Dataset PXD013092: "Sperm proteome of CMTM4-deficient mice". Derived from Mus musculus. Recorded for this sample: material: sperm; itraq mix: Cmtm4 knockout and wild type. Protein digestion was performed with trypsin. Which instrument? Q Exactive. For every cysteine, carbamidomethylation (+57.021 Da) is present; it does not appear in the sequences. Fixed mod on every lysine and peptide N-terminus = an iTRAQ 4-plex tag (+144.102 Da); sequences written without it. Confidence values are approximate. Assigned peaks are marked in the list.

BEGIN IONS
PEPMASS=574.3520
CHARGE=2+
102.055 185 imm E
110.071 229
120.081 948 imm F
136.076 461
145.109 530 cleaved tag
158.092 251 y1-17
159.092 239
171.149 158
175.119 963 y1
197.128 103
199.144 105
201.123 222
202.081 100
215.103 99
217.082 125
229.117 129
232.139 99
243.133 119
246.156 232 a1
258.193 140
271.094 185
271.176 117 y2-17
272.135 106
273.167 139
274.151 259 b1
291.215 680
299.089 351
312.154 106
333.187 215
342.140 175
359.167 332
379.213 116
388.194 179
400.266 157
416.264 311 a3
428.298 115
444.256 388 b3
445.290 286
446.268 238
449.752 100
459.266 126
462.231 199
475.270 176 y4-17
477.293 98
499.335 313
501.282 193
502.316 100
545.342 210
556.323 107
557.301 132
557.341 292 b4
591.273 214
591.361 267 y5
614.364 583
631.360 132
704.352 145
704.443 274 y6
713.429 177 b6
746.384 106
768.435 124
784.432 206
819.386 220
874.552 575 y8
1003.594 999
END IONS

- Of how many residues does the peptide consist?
  Residues: 9.

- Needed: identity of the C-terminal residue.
  Arginine (R).

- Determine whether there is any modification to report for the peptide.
  No reportable modification.

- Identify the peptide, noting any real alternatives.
  EGLIVGFIR 99%

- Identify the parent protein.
  Vacuolar protein sorting-associated protein 51 homolog (Vps51, Q3UVL4), residues 491 to 499.